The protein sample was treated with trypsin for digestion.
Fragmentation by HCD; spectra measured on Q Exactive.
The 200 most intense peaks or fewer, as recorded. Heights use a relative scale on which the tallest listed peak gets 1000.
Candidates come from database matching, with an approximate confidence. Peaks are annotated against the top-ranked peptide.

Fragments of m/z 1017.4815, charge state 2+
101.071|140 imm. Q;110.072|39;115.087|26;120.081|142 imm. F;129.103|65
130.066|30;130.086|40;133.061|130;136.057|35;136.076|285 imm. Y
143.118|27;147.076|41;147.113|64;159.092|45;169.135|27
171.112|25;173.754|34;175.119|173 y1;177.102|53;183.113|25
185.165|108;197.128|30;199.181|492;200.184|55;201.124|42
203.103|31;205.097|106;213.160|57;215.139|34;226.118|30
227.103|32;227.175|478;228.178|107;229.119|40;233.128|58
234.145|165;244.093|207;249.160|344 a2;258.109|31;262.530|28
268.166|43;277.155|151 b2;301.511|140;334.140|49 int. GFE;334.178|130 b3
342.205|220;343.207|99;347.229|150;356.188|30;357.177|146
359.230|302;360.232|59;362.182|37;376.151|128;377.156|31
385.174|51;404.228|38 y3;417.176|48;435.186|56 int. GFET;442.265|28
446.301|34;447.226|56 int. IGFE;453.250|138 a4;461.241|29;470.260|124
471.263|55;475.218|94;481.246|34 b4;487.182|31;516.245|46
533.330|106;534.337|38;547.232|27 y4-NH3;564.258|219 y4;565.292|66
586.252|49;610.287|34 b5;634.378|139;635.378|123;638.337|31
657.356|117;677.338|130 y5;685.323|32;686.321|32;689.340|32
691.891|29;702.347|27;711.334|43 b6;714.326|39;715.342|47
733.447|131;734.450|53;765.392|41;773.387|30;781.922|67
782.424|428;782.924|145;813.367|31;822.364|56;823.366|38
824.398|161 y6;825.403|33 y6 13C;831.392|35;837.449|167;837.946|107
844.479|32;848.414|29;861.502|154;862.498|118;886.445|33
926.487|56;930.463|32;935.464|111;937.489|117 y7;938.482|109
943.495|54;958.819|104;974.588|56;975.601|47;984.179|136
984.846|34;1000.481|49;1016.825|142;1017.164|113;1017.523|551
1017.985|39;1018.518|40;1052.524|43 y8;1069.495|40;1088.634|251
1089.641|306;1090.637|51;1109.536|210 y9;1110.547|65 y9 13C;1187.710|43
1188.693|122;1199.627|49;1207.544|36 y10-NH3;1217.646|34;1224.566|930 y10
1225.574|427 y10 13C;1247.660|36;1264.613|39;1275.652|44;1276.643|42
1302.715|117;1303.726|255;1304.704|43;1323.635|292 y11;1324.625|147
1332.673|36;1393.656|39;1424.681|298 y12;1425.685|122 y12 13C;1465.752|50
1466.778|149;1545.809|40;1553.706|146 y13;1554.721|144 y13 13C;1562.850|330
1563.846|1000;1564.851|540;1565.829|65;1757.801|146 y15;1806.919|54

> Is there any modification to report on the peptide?
Yes, the peptide carries deamidation on N8 and carbamidomethylation on C14.

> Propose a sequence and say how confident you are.
YIGFETVN[+0.9840]GDIFIC[+57.0215]TQR (99%)

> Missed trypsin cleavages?
No site was missed.